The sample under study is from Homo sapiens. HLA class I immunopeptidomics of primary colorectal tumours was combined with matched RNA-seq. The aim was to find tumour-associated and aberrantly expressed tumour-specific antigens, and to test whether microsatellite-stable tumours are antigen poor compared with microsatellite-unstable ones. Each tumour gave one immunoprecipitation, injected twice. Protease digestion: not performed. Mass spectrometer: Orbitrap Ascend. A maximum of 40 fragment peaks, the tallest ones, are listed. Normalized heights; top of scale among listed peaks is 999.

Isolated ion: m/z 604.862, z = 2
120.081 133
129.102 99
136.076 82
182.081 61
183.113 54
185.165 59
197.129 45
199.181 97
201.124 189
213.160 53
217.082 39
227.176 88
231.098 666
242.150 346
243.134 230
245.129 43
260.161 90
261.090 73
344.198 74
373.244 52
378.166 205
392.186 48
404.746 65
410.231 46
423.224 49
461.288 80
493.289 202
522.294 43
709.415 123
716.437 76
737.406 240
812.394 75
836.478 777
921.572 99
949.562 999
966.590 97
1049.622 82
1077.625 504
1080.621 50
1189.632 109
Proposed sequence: KAVGHPFVIQL [99%]
Modified residues: none
Molecular formula: C58H93N15O13
Theoretical neutral mass: 1207.7077 Da
Bond coverage: 6 of 10
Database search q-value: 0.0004
Protein's organism: Homo sapiens
Precursor neutral mass: 1207.709 Da
What each peak is:
ion	m/z
F immonium	120.081
b2-NH3	183.113
int. VI-CO	185.165
int. VI	213.160
y2-H2O	242.150
y2-NH3	243.134
int. PF	245.129
y2	260.161
int. PFV	344.198
y3	373.244
b8-NH3 2+	410.231
b5	493.289
a7	709.415
y6	716.437
b7	737.406
b8	836.478
a9	921.572
b9	949.562
a10	1049.622
b10	1077.625
y10	1080.621